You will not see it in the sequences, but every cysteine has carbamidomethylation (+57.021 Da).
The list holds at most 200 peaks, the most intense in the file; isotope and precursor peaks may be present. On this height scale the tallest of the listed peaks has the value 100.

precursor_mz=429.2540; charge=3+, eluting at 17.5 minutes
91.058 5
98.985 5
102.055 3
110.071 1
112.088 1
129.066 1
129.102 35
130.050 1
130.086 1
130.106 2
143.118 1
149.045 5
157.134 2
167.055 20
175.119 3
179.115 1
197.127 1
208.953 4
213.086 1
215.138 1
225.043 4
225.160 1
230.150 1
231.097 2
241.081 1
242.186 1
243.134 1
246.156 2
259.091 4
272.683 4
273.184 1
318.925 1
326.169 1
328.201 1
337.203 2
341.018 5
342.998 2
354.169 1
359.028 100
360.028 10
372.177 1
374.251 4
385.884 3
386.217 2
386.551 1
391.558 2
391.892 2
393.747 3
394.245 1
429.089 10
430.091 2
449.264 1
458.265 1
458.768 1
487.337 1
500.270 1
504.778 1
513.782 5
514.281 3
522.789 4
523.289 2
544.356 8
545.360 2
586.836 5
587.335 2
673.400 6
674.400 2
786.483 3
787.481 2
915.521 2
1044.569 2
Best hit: LKEEIEGLKAR
Match confidence: almost certain, 99%
Formula: C56H100N16O18
Calculated monoisotopic mass: 1284.7402 Da
Precursor error: +0.0 ppm
Matched intensity: 26%
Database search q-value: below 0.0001
Protein match: DUF465 domain-containing protein (CCNA_03400, A0A0H3CD62)
Taxon: Caulobacter vibrioides
Precursor neutral mass: 1284.740 Da
Fragment matches: Imm-E (102.055), Imm-R-17 (112.088), y1 (175.119), y3-17^2 (179.115), b2-17 (225.160), b2 (242.186), y2 (246.156), y5^2 (272.683), y5^2 isotope (273.184), y6-18^2 (328.201), y6^2 (337.203), int. EEI (372.177), y3 (374.251), y10^3 (391.558), y10^3 isotope (391.892), y7^2 (393.747), y7^2 isotope (394.245), y8-18^2 (449.264), y8^2 (458.265), y8^2 isotope (458.768), y4 (487.337), b4 (500.270), y9-18^2 (513.782), y9-18^2 isotope (514.281), y9^2 (522.789), y9^2 isotope (523.289), y5 (544.356), y5 isotope (545.360), y10^2 (586.836), y10^2 isotope (587.335), y6 (673.400), y6 isotope (674.400), y7 (786.483), y7 isotope (787.481), y8 (915.521), y9 (1044.569)

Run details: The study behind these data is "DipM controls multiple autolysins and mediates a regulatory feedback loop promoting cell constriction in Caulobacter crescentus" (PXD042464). Organism: Caulobacter vibrioides. Sample details: strain: NA1000 derivative; material: cells; extract: anti-FLAG co-immunoprecipitation after formaldehyde crosslinking. Proteins were cut into peptides with trypsin. Precursors were fragmented using HCD; instrument: Q Exactive Plus.